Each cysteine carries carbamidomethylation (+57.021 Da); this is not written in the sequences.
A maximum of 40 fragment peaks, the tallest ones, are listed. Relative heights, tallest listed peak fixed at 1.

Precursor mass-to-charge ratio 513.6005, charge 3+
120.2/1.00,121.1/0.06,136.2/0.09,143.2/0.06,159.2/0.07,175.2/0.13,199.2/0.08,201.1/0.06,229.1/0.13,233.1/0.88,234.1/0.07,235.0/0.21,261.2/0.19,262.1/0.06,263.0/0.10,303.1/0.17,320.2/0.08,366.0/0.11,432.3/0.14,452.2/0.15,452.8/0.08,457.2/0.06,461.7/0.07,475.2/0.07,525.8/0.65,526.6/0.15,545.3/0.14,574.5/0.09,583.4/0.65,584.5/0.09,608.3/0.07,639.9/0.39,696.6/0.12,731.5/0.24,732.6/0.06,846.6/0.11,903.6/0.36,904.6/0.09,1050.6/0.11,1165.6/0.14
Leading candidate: FLIDFGDGELEKR
Certainty: secure, 99%
Competing matches: none found
Matched intensity: 78%
Bond coverage: 10 of 12
Matched peaks:
y1: 175.2
y2: 303.1
y3: 432.3
y6: 731.5
y6^2: 366.0
y7: 846.6
y8: 903.6
y8^2: 452.2
y9: 1050.6
y9^2: 525.8
y10: 1165.6
y10^2: 583.4
y11^2: 639.9
y12^2: 696.6
b2: 261.2
y10-H2O^2: 574.5
a2: 233.1
y4 or b10-H2O^2: 545.3
imm(F): 120.2
y6 M+1: 732.6
y8 M+1: 904.6

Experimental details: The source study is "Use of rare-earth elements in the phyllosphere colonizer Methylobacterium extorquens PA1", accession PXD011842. This sample is of Methylorubrum extorquens PA1 origin. Recorded for this sample: strain: PA1; material: bacterial cells. The digestion used trypsin. The spectra come from Orbitrap Fusion, and fragmentation was by HCD. Expect fragment mass errors of up to 0.5 m/z.